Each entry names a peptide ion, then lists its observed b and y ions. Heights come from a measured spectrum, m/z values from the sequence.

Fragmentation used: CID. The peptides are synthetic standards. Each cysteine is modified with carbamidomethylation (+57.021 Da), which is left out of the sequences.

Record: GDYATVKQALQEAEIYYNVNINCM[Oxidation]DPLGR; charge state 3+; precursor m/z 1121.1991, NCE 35
407.156; 0.01 = b4 / 442.277; 0.19 = y4 / 508.204; 0.01 = b5 / 557.304; 0.08 = y5 /
603.274; 0.02 = y10^2+ / 607.272; 0.04 = b6 / 652.828; 0.05 = b12^2+ / 688.346; 0.04 = b13^2+ /
704.340; 0.07 = y6 / 709.829; 0.03 = y12^2+ / 735.367; 0.03 = b7 / 752.868; 0.17 = b14^2+ /
791.361; 0.08 = y13^2+ / 809.410; 0.10 = b15^2+ / 863.426; 0.04 = b8 / 864.370; 0.23 = y7 /
872.893; 0.05 = y14^2+ / 890.941; 0.09 = b16^2+ / 929.435; 0.05 = y15^2+ / 934.463; 0.05 = b9 /
972.473; 0.15 = b17^2+ / 978.413; 0.78 = y8 / 993.956; 0.04 = y16^2+ / 1029.494; 0.14 = b18^2+ /
1047.547; 0.08 = b10 / 1079.029; 1.00 = b19^2+ / 1091.497; 0.25 = y9 / 1093.996; 0.16 = y18^2+ /
1136.050; 0.06 = b20^2+ / 1158.025; 0.02 = y19^2+ / 1175.605; 0.09 = b11 / 1192.592; 0.70 = b21^2+ /
1205.540; 0.64 = y10 / 1214.567; 0.03 = y20^2+ / 1250.086; 0.16 = y21^2+ / 1304.609; 0.21 = y11 /
1329.629; 0.07 = b23^2+ / 1375.685; 0.07 = b13 / 1403.147; 0.05 = b24^2+ / 1418.651; 0.21 = y12 /
1427.697; 0.03 = y24^2+ / 1460.660; 0.21 = b25^2+ / 1478.221; 0.02 = y25^2+ / 1504.728; 0.09 = b14 /
1509.186; 0.03 = b26^2+ / 1513.739; 0.02 = y26^2+ / 1565.728; 0.54 = b27^2+ / 1581.715; 0.09 = y13 /
1594.239; 0.03 = b28^2+ / 1595.271; 0.03 = y27^2+ / 1617.812; 0.28 = b15 / 1744.778; 0.07 = y14 /
1780.875; 0.07 = b16 / 1943.938; 0.04 = b17

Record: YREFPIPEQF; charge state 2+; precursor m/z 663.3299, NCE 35
294.145; 0.05 = y2 / 516.761; 0.01 = b8^2+ / 520.240; 0.82 = y4 / 580.790; 0.15 = b9^2+ /
581.798; 0.06 = y9^2+ / 596.283; 0.10 = b4 / 730.377; 0.08 = y6 / 806.420; 1.00 = b6 /
903.472; 0.01 = b7 / 1032.515; 0.05 = b8 / 1160.573; 0.02 = b9

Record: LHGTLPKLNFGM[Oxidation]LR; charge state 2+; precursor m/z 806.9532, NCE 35
251.150; 0.11 = b2 / 308.172; 0.03 = b3 / 374.229; 0.03 = b7^2+ / 409.219; 0.05 = b4 /
487.793; 0.11 = b9^2+ / 522.303; 0.41 = b5 / 546.305; 0.08 = y9^2+ / 602.847; 0.03 = y10^2+ /
639.328; 0.05 = y5 / 653.371; 0.03 = y11^2+ / 681.882; 0.49 = y12^2+ / 747.451; 0.05 = b7 /
750.411; 0.27 = y13^2+ / 753.371; 0.16 = y6 / 860.535; 0.05 = b8 / 866.455; 0.11 = y7 /
974.578; 0.03 = b9 / 994.550; 0.03 = y8 / 1091.603; 1.00 = y9 / 1204.687; 0.11 = y10 /
1305.735; 0.05 = y11 / 1362.756; 0.22 = y12

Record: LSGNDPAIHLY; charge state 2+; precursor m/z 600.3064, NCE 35
182.081; 0.01 = y1 / 201.123; 0.07 = b2 / 295.165; 0.05 = y2 / 357.203; 0.01 = y6^2+ /
372.188; 0.05 = b4 / 414.716; 0.01 = y7^2+ / 432.224; 0.33 = y3 / 453.227; 0.10 = b9^2+ /
487.215; 0.59 = b5 / 500.248; 0.15 = y9^2+ / 509.769; 0.22 = b10^2+ / 543.764; 0.18 = y10^2+ /
545.308; 0.07 = y4 / 616.345; 0.04 = y5 / 655.305; 0.03 = b7 / 713.398; 1.00 = y6 /
768.389; 0.14 = b8 / 828.425; 0.16 = y7 / 905.448; 0.09 = b9 / 942.468; 0.05 = y8 /
999.489; 0.28 = y9 / 1018.532; 0.02 = b10 / 1086.521; 0.09 = y10

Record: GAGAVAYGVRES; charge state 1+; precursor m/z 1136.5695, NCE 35
356.193; 0.03 = b5 / 391.194; 0.05 = y3 / 427.230; 0.04 = b6 / 490.262; 0.04 = y4 /
547.283; 0.08 = y5 / 590.293; 0.08 = b7 / 647.315; 0.07 = b8 / 710.347; 0.15 = y6 /
746.383; 0.12 = b9 / 781.384; 0.13 = y7 / 880.452; 0.06 = y8 / 902.484; 0.76 = b10 /
951.489; 0.10 = y9 / 1008.511; 0.22 = y10 / 1031.527; 1.00 = b11 / 1079.548; 0.05 = y11

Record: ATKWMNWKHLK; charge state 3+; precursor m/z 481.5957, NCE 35
147.113; 0.05 = y1 / 173.092; 0.08 = b2 / 199.132; 0.07 = y3^2+ / 260.197; 0.09 = y2 /
263.179; 0.02 = y4^2+ / 301.187; 0.05 = b3 / 356.219; 0.09 = y5^2+ / 397.256; 0.25 = y3 /
413.240; 0.13 = y6^2+ / 459.718; 0.06 = b7^2+ / 487.266; 0.05 = b4 / 523.766; 0.02 = b8^2+ /
525.351; 0.14 = y4 / 571.800; 0.81 = y8^2+ / 592.295; 0.13 = b9^2+ / 618.307; 0.17 = b5 /
635.848; 0.84 = y9^2+ / 648.837; 1.00 = b10^2+ / 686.371; 0.29 = y10^2+ / 711.430; 0.10 = y5 /
732.350; 0.06 = b6 / 825.473; 0.07 = y6 / 918.429; 0.05 = b7 / 956.513; 0.02 = y7 /
1046.524; 0.03 = b8 / 1142.593; 0.03 = y8

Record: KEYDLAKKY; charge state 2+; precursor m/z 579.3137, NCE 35
182.081; 0.03 = y1 / 258.145; 0.03 = b2 / 310.176; 0.15 = y2 / 421.208; 0.03 = b3 /
438.271; 0.06 = y3 / 488.777; 1.00 = b8^2+ / 509.308; 0.07 = y4 / 515.266; 0.05 = y8^2+ /
536.235; 0.16 = b4 / 622.392; 0.13 = y5 / 649.319; 0.06 = b5 / 720.356; 0.17 = b6 /
737.419; 0.05 = y6 / 848.451; 0.45 = b7 / 900.483; 0.15 = y7 / 976.546; 0.06 = b8 /
1029.525; 0.16 = y8

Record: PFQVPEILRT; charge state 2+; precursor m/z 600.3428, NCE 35
245.128; 0.09 = b2 / 276.167; 0.04 = y2 / 364.719; 0.02 = y6^2+ / 373.187; 0.42 = b3 /
389.251; 0.02 = y3 / 472.255; 0.37 = b4 / 502.335; 0.03 = y4 / 540.814; 0.11 = b9^2+ /
551.816; 0.02 = y9^2+ / 569.308; 0.05 = b5 / 631.377; 0.02 = y5 / 698.351; 0.01 = b6 /
728.430; 1.00 = y6 / 811.435; 0.01 = b7 / 827.499; 0.22 = y7 / 924.519; 0.02 = b8 /
955.557; 0.21 = y8 / 1102.625; 0.02 = y9

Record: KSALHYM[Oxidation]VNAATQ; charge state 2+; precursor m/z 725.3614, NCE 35
248.124; 0.07 = y2 / 319.161; 0.01 = y3 / 390.198; 0.01 = y4 / 400.255; 0.03 = b4 /
504.241; 0.02 = y5 / 537.314; 0.11 = b5 / 566.284; 0.06 = b10^2+ / 601.803; 0.30 = b11^2+ /
603.310; 0.04 = y6 / 617.798; 0.02 = y11^2+ / 652.327; 1.00 = b12^2+ / 661.314; 0.08 = y12^2+ /
700.378; 0.07 = b6 / 750.345; 0.03 = y7 / 847.413; 0.04 = b7 / 913.408; 0.06 = y8 /
946.482; 0.09 = b8 / 1050.467; 0.08 = y9 / 1060.524; 0.05 = b9 / 1131.562; 0.10 = b10 /
1163.551; 0.02 = y10 / 1202.599; 0.24 = b11 / 1303.646; 0.08 = b12 / 1321.620; 0.01 = y12

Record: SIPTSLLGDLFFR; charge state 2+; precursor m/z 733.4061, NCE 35
322.187; 0.02 = y2 / 469.256; 0.04 = y3 / 582.340; 0.03 = y4 / 599.340; 0.06 = b6 /
633.348; 1.00 = y11^2+ / 697.367; 0.03 = y5 / 712.424; 0.05 = b7 / 754.388; 0.11 = y6 /
867.472; 0.06 = y7 / 980.556; 0.02 = y8 / 997.556; 0.01 = b10 / 1144.625; 0.01 = b11 /
1265.689; 0.04 = y11

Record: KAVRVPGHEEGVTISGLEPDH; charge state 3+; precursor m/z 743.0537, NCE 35
271.104; 0.03 = y2 / 354.729; 0.02 = b7^2+ / 368.156; 0.33 = y3 / 423.259; 0.10 = b8^2+ /
455.309; 0.04 = b4 / 484.738; 0.02 = y9^2+ / 487.780; 0.20 = b9^2+ / 497.199; 0.05 = y4 /
552.301; 0.32 = b10^2+ / 554.377; 0.10 = b5 / 562.783; 0.01 = y11^2+ / 580.812; 0.15 = b11^2+ /
610.283; 0.06 = y5 / 627.304; 0.02 = y12^2+ / 630.346; 0.75 = b12^2+ / 651.430; 0.04 = b6 /
667.305; 0.30 = y6 / 680.870; 0.42 = b13^2+ / 691.825; 0.05 = y13^2+ / 708.452; 0.09 = b7 /
737.412; 0.03 = b14^2+ / 754.337; 0.34 = y7 / 760.355; 0.03 = y14^2+ / 780.928; 0.41 = b15^2+ /
788.866; 0.01 = y15^2+ / 809.439; 0.12 = b16^2+ / 837.392; 0.09 = y16^2+ / 845.510; 0.08 = b8 /
865.981; 0.31 = b17^2+ / 867.421; 0.35 = y8 / 886.926; 0.03 = y17^2+ / 930.502; 1.00 = b18^2+ /
964.977; 0.02 = y18^2+ / 968.468; 0.45 = y9 / 974.553; 0.02 = b9 / 979.029; 0.03 = b19^2+ /
1014.511; 0.08 = y19^2+ / 1036.542; 0.45 = b20^2+ / 1050.029; 0.08 = y20^2+ / 1067.537; 0.06 = y10 /
1103.596; 0.02 = b10 / 1124.558; 0.13 = y11 / 1253.601; 0.07 = y12 / 1259.686; 0.02 = b12 /
1382.643; 0.02 = y13

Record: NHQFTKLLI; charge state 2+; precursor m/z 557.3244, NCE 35
245.186; 0.07 = y2 / 252.109; 0.18 = b2 / 378.693; 0.02 = b6^2+ / 380.168; 0.06 = b3 /
435.235; 0.23 = b7^2+ / 486.365; 0.03 = y4 / 491.777; 1.00 = b8^2+ / 500.303; 0.17 = y8^2+ /
527.236; 0.07 = b4 / 587.413; 0.03 = y5 / 628.284; 0.10 = b5 / 734.481; 0.11 = y6 /
756.379; 0.07 = b6 / 862.540; 0.12 = y7 / 869.463; 0.10 = b7 / 982.547; 0.03 = b8